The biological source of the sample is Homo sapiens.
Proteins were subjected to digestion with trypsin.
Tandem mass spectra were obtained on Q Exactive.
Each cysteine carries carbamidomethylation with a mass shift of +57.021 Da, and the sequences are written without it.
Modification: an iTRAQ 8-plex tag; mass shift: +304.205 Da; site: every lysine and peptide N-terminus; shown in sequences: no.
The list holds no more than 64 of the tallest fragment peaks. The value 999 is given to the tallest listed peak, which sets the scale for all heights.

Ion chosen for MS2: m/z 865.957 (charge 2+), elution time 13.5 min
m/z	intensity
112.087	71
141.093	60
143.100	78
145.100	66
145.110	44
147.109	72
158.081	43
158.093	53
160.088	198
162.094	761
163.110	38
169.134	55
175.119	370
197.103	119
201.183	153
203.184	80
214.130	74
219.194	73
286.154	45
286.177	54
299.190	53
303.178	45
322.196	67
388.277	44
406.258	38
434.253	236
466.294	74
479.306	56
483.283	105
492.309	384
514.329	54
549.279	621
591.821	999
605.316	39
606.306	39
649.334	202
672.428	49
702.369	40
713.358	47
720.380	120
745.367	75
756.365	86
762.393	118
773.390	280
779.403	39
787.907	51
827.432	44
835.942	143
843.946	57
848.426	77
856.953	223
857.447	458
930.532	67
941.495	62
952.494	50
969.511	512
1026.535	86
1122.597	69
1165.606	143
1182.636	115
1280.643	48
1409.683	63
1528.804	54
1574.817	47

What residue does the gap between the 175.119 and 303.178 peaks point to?
A difference of 128.059 is observed; it matches glutamine (Q), residue mass 128.059.

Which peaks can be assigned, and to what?
175.119 → y1
303.178 → y2
773.390 → y7
969.511 → y9
1182.636 → y11
591.821 → y11^2
649.334 → y12^2
434.253 → b1
549.279 → b2
606.306 → b3
158.093 → y1-17
286.154 → y2-17
756.365 → y7-17
952.494 → y9-17
1165.606 → y11-17
1280.643 → y12-17
941.495 → b6-17
406.258 → a1
856.953 → p-18^2
857.447 → p-17^2
214.130 → GR internal
112.087 → immonium R-17

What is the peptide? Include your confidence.
EDGRPVPSGTQQR
Probability correct: 0.99